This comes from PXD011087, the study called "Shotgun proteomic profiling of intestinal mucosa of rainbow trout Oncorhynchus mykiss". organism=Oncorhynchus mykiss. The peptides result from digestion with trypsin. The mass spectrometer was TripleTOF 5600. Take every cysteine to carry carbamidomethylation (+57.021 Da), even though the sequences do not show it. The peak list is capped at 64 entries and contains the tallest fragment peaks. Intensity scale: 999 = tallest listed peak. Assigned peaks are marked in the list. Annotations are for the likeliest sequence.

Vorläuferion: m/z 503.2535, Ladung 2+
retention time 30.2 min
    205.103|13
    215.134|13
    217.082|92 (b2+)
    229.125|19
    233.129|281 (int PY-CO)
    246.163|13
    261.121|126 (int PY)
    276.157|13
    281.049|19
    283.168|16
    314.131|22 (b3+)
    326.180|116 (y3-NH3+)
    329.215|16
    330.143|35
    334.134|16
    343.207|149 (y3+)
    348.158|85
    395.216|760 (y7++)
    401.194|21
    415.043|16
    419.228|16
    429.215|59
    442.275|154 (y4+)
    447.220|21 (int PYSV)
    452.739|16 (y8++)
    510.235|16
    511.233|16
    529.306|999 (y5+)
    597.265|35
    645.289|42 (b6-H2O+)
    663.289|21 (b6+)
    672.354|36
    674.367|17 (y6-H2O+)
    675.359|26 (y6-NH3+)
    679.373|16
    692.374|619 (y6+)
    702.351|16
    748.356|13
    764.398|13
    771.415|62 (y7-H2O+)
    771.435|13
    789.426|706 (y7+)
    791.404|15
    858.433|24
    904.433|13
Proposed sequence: TDPYSVPAR - firm, 99%
Precursor error: -0.3 ppm | Intensity explained: 88% | Bond coverage: 6 of 8 | Observed mass: 1004.492 Da | Stretches of unproven order: P7-R9